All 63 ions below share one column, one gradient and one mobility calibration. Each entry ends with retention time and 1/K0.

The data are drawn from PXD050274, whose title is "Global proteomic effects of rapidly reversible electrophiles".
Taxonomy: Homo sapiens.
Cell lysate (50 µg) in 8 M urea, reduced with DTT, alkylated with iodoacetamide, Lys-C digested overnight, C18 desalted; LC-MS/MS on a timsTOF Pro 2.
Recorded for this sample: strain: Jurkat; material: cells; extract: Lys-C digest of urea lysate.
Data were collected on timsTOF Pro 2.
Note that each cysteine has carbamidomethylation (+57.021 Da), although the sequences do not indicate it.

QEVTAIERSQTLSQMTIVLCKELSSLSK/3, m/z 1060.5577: 47.8 min, 1/K0 1.249
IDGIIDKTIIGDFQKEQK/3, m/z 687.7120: 35.4 min, 1/K0 0.945
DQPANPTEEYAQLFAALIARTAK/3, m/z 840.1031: 53.3 min, 1/K0 1.019
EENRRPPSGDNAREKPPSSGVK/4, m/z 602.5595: 13.6 min, 1/K0 0.854
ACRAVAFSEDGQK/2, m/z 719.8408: 19.2 min, 1/K0 0.955
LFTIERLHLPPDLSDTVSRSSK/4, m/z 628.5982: 36.6 min, 1/K0 0.895
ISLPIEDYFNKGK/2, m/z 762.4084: 38.3 min, 1/K0 1.027
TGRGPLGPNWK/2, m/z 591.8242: 22.9 min, 1/K0 0.876
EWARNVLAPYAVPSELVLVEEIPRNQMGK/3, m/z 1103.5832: 45.0 min, 1/K0 1.226
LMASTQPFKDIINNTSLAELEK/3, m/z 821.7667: 42.2 min, 1/K0 0.939
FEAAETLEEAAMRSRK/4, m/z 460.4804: 29.9 min, 1/K0 0.734
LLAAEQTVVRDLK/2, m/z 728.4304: 30.5 min, 1/K0 1.025
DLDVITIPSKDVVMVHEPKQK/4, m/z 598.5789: 33.1 min, 1/K0 0.850
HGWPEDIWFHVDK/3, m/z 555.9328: 37.2 min, 1/K0 0.818
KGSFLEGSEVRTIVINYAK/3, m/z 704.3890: 35.1 min, 1/K0 0.948
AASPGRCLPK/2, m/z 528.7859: 16.0 min, 1/K0 0.861
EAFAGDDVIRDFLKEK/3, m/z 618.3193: 39.9 min, 1/K0 0.842
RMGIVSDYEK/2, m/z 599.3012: 22.6 min, 1/K0 0.904
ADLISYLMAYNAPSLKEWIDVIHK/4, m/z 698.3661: 54.3 min, 1/K0 0.903
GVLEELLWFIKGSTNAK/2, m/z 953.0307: 55.7 min, 1/K0 1.216
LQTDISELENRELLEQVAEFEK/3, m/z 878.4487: 43.3 min, 1/K0 1.005
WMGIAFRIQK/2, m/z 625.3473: 35.8 min, 1/K0 0.947
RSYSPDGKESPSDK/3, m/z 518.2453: 13.1 min, 1/K0 0.778
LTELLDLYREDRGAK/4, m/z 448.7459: 32.4 min, 1/K0 0.710
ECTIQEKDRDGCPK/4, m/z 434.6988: 13.8 min, 1/K0 0.756
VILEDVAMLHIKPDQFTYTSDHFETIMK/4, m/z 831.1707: 42.3 min, 1/K0 1.029
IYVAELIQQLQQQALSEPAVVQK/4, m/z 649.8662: 52.2 min, 1/K0 0.873
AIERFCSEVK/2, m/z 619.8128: 21.5 min, 1/K0 0.939
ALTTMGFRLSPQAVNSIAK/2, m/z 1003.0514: 36.7 min, 1/K0 1.207
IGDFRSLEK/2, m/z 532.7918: 25.2 min, 1/K0 0.857
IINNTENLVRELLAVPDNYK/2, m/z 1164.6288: 46.4 min, 1/K0 1.270
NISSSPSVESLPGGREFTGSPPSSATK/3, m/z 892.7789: 29.8 min, 1/K0 0.952
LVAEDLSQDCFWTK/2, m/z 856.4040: 37.5 min, 1/K0 1.045
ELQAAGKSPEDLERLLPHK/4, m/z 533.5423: 31.6 min, 1/K0 0.775
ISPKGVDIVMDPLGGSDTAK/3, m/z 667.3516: 35.1 min, 1/K0 0.886
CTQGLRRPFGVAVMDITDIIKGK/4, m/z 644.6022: 41.3 min, 1/K0 0.912
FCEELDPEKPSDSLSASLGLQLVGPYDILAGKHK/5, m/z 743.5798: 43.7 min, 1/K0 0.941
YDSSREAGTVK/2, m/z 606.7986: 13.6 min, 1/K0 0.859
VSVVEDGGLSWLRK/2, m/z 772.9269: 35.1 min, 1/K0 1.033
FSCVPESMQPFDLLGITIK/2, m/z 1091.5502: 51.5 min, 1/K0 1.208
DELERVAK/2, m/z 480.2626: 18.0 min, 1/K0 0.813
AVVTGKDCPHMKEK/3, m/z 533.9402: 13.9 min, 1/K0 0.790
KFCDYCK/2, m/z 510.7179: 16.7 min, 1/K0 0.822
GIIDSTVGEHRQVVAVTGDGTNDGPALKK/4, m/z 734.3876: 28.0 min, 1/K0 0.979
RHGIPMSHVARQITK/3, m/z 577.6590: 17.3 min, 1/K0 0.837
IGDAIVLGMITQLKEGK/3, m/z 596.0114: 44.9 min, 1/K0 0.905
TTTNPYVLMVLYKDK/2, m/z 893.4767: 38.4 min, 1/K0 1.137
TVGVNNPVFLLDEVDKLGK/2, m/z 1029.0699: 45.1 min, 1/K0 1.218
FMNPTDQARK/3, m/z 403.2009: 19.7 min, 1/K0 0.714
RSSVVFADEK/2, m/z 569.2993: 19.9 min, 1/K0 0.882
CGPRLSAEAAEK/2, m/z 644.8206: 18.1 min, 1/K0 0.910
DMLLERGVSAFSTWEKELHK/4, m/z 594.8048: 43.1 min, 1/K0 0.816
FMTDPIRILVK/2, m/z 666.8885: 38.1 min, 1/K0 0.980
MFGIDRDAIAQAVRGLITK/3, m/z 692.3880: 45.9 min, 1/K0 0.939
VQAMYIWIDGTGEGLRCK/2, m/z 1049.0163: 38.3 min, 1/K0 1.256
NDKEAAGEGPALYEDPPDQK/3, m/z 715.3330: 23.7 min, 1/K0 0.857
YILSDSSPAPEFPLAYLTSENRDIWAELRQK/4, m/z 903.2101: 48.4 min, 1/K0 1.059
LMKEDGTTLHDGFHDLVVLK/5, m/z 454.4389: 32.8 min, 1/K0 0.816
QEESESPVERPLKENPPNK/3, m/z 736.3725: 19.4 min, 1/K0 0.929
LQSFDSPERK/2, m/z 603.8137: 19.1 min, 1/K0 0.888
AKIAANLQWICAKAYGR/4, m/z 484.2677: 18.7 min, 1/K0 0.773
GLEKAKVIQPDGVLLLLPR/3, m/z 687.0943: 42.8 min, 1/K0 0.950
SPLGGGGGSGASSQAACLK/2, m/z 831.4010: 22.8 min, 1/K0 1.150